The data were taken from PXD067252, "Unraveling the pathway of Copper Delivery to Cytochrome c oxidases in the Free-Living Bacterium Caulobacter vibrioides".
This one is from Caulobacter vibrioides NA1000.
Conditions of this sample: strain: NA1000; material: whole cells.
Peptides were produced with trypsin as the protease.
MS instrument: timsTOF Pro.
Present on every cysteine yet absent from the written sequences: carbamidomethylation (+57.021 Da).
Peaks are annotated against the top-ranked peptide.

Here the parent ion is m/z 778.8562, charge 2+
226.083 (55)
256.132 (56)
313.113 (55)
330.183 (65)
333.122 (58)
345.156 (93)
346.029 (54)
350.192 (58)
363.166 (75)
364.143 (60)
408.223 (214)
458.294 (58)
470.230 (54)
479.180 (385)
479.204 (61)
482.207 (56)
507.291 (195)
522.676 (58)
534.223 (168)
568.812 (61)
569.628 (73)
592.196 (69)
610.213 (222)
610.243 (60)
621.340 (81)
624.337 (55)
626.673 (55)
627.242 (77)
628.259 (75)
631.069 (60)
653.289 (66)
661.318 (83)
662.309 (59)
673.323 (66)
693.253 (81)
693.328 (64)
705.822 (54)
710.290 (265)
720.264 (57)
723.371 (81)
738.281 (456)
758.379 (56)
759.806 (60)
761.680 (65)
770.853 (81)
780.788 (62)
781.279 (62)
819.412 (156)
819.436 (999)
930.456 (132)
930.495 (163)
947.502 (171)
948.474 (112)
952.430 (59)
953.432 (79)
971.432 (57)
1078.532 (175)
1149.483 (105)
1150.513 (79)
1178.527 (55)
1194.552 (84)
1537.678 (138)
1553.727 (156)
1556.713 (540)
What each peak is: none made
Top candidate: unassigned